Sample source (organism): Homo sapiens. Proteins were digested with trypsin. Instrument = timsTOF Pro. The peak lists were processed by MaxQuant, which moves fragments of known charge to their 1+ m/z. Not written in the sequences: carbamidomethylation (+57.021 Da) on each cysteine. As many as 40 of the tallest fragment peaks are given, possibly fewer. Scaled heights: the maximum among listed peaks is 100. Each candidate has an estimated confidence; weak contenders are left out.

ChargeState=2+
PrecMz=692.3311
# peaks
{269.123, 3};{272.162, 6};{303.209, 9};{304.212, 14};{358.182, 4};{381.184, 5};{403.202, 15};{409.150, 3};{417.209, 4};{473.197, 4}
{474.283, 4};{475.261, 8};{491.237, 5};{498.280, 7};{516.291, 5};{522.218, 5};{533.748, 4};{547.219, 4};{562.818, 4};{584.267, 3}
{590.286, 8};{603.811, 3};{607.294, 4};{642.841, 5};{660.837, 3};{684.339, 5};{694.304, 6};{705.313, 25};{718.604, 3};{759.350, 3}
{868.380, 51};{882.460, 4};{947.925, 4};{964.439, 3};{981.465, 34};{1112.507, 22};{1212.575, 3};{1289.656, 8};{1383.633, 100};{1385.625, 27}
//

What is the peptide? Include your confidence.
ATVMLYDDGN[+0.9840]KR
Assignment confidence: 0.95

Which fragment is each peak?
868.380	y7
981.465	y8
705.313	y6
1112.507	y9
403.202	b4
303.209	y2
475.261	y4
590.286	y5
498.280	b5-H2O
272.162	b3
516.291	b5
491.237	y8++
964.439	y8-NH3

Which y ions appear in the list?
y2, y4, y5, y6, y7, y8 and y9.